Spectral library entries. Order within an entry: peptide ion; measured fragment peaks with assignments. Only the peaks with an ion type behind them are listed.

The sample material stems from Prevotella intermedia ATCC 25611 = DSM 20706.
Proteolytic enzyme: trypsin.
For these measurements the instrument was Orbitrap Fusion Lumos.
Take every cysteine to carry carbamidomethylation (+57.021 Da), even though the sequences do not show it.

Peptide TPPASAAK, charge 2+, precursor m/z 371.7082
  (641.360, 8) <y7>
  (544.308, 100) <y6>
  (526.297, 7) <y6-H2O>
  (495.255, 5) <internal PPASAA>
  (447.255, 18) <y5>
  (429.246, 2) <y5-H2O>
  (424.219, 4) <internal PPASA>
  (398.203, 16) <internal PASAA>
  (376.218, 26) <y4>
  (358.208, 3) <y4-H2O>
  (353.182, 3) <internal PPAS>
  (327.166, 23) <internal PASA>
  (321.184, 31) <y7^2+>
  (301.150, 4) <internal ASAA>
  (289.187, 9) <y3>
  (272.658, 18) <y6^2+>
  (256.129, 23) <internal PAS>
  (238.118, 8) <internal PAS-H2O>
  (230.113, 6) <internal ASA>
  (218.150, 12) <y2>
  (212.103, 4) <internal ASA-H2O>
  (200.139, 3) <y2-H2O>
  (199.107, 19) <b2>
  (195.113, 2) <internal PP>
  (181.097, 4) <b2-H2O>
  (171.113, 92) <a2>
  (169.097, 16) <internal PA>
  (159.076, 4) <internal AS>
  (147.113, 21) <y1>
  (141.102, 10) <internal PA-CO>
  (130.086, 15) <y1-NH3>
  (129.102, 27) <y1-H2O>
  (101.107, 2) <immonium K>
  (84.080, 11) <immonium K-NH3>
  (74.060, 14) <a1>
  (70.065, 78) <immonium P>
Chance of being right: 0.99

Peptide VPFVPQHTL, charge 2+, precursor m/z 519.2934
  (938.510, 8) <y8>
  (841.455, 16) <y7>
  (823.445, 7) <y7-H2O>
  (694.388, 30) <y6>
  (676.377, 11) <y6-H2O>
  (595.320, 100) <y5>
  (577.309, 37) <y5-H2O>
  (569.309, 5) <internal PFVPQ>
  (469.758, 37) <y8^2+>
  (464.225, 15) <internal PQHT>
  (460.753, 14) <y8-H2O^2+>
  (443.264, 6) <b4>
  (415.270, 9) <a4>
  (370.208, 32) <y3>
  (363.177, 15) <internal PQH>
  (352.198, 19) <y3-H2O>
  (344.197, 59) <b3>
  (245.128, 82) <internal PF>
  (239.113, 7) <internal HT>
  (233.150, 12) <y2>
  (226.118, 5) <internal PQ>
  (217.133, 37) <internal PF-CO>
  (197.128, 32) <b2>
  (169.133, 31) <a2>
  (120.080, 28) <immonium F>
  (110.071, 31) <immonium H>
  (86.096, 24) <immonium L/I>
Chance of being right: 0.99